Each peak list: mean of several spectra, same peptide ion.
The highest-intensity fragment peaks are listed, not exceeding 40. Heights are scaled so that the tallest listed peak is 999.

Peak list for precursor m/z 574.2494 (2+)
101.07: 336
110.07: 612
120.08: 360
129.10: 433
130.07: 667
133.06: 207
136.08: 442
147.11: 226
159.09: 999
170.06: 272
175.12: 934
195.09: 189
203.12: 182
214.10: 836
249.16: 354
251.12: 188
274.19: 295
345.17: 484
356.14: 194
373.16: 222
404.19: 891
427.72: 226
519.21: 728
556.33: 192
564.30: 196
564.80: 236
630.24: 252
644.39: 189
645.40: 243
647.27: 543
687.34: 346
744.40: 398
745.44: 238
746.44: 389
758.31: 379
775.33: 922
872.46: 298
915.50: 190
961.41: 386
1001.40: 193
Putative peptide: WWQQN(+0.98)GGDR (confidence 99%)
Modified residues: deamidation on N5; Matched intensity: 45%; Bond coverage: 6 of 8; Protein match: Zinc chaperone YeiR (yeiR, P33030); Protein's organism: Escherichia coli
Peak identities: 101.07 -> immonium Q, 159.09 -> immonium W, 175.12 -> y1, 345.17 -> a2, 373.16 -> b2, 404.19 -> y4, 519.21 -> y5, 630.24 -> y6-NH3, 647.27 -> y6, 758.31 -> y7-NH3, 775.33 -> y7, 961.41 -> y8

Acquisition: The sample was prepared from Escherichia coli. Fragmentation by HCD.